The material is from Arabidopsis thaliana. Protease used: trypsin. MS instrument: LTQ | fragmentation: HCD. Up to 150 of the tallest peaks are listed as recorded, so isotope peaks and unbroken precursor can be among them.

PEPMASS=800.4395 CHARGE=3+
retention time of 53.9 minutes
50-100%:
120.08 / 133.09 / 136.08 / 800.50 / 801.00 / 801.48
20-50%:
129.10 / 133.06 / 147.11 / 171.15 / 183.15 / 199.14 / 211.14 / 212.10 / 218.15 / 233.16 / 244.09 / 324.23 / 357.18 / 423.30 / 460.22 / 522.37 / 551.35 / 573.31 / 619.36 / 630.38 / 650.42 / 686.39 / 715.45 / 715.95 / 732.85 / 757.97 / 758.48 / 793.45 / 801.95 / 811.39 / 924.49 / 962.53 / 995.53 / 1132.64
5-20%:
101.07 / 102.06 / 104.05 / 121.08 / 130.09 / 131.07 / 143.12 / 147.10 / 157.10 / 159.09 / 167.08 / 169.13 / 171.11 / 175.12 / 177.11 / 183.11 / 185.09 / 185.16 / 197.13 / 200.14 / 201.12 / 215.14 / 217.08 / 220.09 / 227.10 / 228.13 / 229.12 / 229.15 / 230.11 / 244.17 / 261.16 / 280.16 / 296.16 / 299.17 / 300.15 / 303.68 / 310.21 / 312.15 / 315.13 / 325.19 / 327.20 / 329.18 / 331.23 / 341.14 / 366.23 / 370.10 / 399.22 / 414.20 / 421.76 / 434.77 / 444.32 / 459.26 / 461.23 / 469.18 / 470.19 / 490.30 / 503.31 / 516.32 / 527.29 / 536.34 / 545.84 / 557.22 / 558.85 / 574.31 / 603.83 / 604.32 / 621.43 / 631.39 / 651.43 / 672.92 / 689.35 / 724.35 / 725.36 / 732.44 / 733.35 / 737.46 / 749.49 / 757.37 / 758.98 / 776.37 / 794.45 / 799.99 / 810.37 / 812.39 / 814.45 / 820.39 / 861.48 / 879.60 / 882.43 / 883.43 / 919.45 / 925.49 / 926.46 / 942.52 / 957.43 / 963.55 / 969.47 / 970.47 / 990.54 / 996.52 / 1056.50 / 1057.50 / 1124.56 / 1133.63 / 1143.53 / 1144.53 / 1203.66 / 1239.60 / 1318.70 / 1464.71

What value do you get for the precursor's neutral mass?
M = (m/z − 1.00728) × 3 = 2398.297 Da.

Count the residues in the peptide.
Peptide length = 23 residues.

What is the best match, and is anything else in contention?
VVPILVGAVSPENEAMYGELLAK (confidence 90%)

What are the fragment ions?
- 102.06: imm E
- 104.05: imm M
- 129.10: y1-H2O
- 130.09: y1-NH3
- 136.08: imm Y
- 147.11: y1
- 171.15: a2
- 199.14: b2
- 200.14: y2-H2O
- 201.12: y2-NH3
- 218.15: y2
- 228.13: int. VGA
- 300.15: int. GEL
- 310.21: int. VPI
- 315.13: int. NEA
- 324.23: int. PIL
- 327.20: int. VGAV
- 331.23: y3
- 341.14: int. PEN
- 423.30: int. VPIL
- 444.32: y4
- 470.19: int. PENE
- 522.37: b5
- 551.35: int. PILVGA
- 621.43: b6
- 630.38: y6
- 631.39: y6 iso1
- 724.35: y13-NH3++
- 732.85: y13++
- 733.35: y13++ iso1
- 749.49: b8
- 776.37: y14++
- 793.45: y7
- 924.49: y8
- 925.49: y8 iso1
- 995.53: y9
- 996.52: y9 iso1
- 1124.56: y10
- 1464.71: y13

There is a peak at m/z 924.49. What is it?
At m/z 924.49 the ion is y8, which denotes the last 8 residues (MYGELLAK), charge 1+.

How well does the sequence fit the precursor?
The error is +6.2 ppm, given a calculated m/z of 800.4345.

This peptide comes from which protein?
AmmeMemoRadiSam system protein B (At2g25280, Q9SIR5), residues 149 to 171 (other genes whose proteins hold it: 1).